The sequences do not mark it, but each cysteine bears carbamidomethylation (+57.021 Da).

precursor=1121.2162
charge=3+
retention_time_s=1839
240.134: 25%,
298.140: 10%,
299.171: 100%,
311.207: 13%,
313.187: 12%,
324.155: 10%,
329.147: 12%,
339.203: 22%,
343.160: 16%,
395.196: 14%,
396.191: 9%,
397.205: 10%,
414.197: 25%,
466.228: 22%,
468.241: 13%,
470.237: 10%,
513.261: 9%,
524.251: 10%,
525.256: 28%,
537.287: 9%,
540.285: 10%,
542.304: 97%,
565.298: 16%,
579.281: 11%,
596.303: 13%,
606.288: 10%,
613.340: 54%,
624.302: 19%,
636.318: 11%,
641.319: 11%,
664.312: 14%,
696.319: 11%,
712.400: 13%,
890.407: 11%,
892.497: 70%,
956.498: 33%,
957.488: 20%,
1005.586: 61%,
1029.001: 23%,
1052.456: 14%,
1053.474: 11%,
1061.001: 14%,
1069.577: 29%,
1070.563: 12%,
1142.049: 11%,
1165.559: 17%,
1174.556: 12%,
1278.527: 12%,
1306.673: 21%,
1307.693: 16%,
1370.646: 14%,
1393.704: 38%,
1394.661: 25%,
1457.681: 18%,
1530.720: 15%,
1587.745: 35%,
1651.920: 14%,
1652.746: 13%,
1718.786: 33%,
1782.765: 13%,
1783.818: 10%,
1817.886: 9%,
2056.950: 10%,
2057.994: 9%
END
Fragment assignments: 542.304 [y5] | 613.340 [y6] | 712.400 [y7] | 956.498 [y9] | 1069.577 [y10] | 1370.646 [y13] | 1457.681 [y14] | 1061.001 [y21++] | 299.171 [b3] | 641.319 [b6] | 596.303 [y6-NH3] | 892.497 [y9-CH4SO] | 470.237 [y9-NH3++] | 1306.673 [y13-CH4SO] | 1393.704 [y14-CH4SO] | 1817.886 [y18-CH4SO] | 1029.001 [y21-CH4SO++] | 1165.559 [y23-NH3++] | 624.302 [b6-NH3] | 240.134 [internal PAA] | 298.140 [internal APE] | 313.187 [internal QAL] | 324.155 [internal PEP] | 339.203 [internal PAAV] | 343.160 [internal LND] | 414.197 [internal ALND] | 466.228 [internal PEPAA]
Putative IDs:
  VQALNDVGFAPEPAAVMGHSGEDLPM(ox)VAPGNVR, fairly high
Modified residues: oxidation on M26
Precursor error: +1.1 ppm
Backbone bonds with an ion: 10 of 32
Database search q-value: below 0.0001
Source protein: Neuronal cell adhesion molecule (Nrcam, Q810U4)
Protein positions: 815-847
Taxon: Mus musculus
Residues the ladder does not order: V1-A3, L4-D6, V7-E12, P13-H19, G21-D23, P25-M26, P29-R33

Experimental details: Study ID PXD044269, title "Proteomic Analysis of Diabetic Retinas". organism=Mus musculus. Sample conditions: strain: C57BL/6J; material: retina; extract: global proteome (no glycan enrichment). The protein sample was treated with trypsin for digestion. Note that the data were acquired on LTQ Orbitrap Velos with HCD fragmentation.